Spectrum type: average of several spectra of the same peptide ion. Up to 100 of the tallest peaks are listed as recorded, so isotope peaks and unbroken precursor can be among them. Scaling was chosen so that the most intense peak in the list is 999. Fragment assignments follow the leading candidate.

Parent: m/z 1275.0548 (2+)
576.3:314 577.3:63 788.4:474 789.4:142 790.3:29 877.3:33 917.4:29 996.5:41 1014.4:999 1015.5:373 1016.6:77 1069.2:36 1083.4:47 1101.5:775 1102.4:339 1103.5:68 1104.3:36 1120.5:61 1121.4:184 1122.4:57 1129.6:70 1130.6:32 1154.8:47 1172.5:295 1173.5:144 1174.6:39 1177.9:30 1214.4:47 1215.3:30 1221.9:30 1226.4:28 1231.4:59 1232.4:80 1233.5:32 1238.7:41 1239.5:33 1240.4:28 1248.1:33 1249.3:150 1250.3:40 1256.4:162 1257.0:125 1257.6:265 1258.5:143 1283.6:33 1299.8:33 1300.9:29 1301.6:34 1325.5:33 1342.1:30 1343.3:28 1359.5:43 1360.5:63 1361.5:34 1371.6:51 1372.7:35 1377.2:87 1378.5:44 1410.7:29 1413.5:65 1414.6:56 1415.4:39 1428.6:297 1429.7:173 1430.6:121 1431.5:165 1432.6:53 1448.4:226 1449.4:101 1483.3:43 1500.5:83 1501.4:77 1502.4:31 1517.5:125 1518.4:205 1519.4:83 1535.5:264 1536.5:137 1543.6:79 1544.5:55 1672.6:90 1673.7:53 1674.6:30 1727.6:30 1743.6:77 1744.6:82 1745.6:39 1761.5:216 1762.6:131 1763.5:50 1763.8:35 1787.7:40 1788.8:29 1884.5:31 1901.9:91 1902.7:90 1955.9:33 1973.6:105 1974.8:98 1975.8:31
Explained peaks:
| m/z | ion |
|---|---|
| 576.3 | y6+ |
| 788.4 | y8+ +PD |
| 917.4 | y9+ +E |
| 1014.4 | y10+ +P |
| 1101.5 | y11+ +S |
| 1172.5 | y12+ +A |
| 1371.6 | y14+ +AQ |
| 1428.6 | y15+ +G |
| 1543.6 | y16+ +D |
| 1672.6 | y17+ +E |
| 1787.7 | y18+ +D |
| 1901.9 | y19+ +N |
| 1129.6 | y22++ +NLE |
| 877.3 | b7+ |
| 1121.4 | b9+ +ED |
| 1249.3 | b11+ +GA |
| 1448.4 | b13+ +QA |
| 1535.5 | b14+ +S |
| 1761.5 | b16+ +PE |
| 1973.6 | b18+ +PD |
| 996.5 | y10-H2O+ |
| 1083.4 | y11-H2O+ |
| 1283.6 | y13-NH3+ |
| 1410.7 | y15-H2O+ |
| 1231.4 | b11-H2O+ |
| 1232.4 | b11-NH3+ |
| 1359.5 | b12-H2O+ |
| 1360.5 | b12-NH3+ |
| 1431.5 | b13-NH3+ |
| 1517.5 | b14-H2O+ |
| 1518.4 | b14-NH3+ |
| 1743.6 | b16-H2O+ |
| 577.3 | y6+ M+1 |
| 789.4 | y8+ M+1 |
| 1015.5 | y10+ M+1 |
| 1102.4 | y11+ M+1 |
| 1122.4 | b9+ M+1 |
| 1173.5 | y12+ M+1 |
| 1233.5 | b11-NH3+ M+1 |
| 1250.3 | b11+ M+1 |
| 1361.5 | b12-NH3+ M+1 |
| 1372.7 | y14+ M+1 |
| 1429.7 | y15+ M+1 |
| 1432.6 | b13-NH3+ M+1 |
| 1449.4 | b13+ M+1 |
| 1519.4 | b14-NH3+ M+1 |
| 1536.5 | b14+ M+1 |
| 1544.5 | y16+ M+1 |
| 1673.7 | y17+ M+1 |
| 1762.6 | b16+ M+1 |
| 1788.8 | y18+ M+1 |
Peptide matches:
#1 YQNLENDEDGAQASPEPDGGVSTR (0.99)
Molecular formula: C103H157N31O45
Monoisotopic mass: 2548.0950 Da
Order taken from the database: Y1-Q2, N3-E5, P17-D18, G19-R24

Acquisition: This one is from Rattus norvegicus. How were the ions fragmented? By CID. Fragment masses are of low resolution, good to about 0.5 m/z.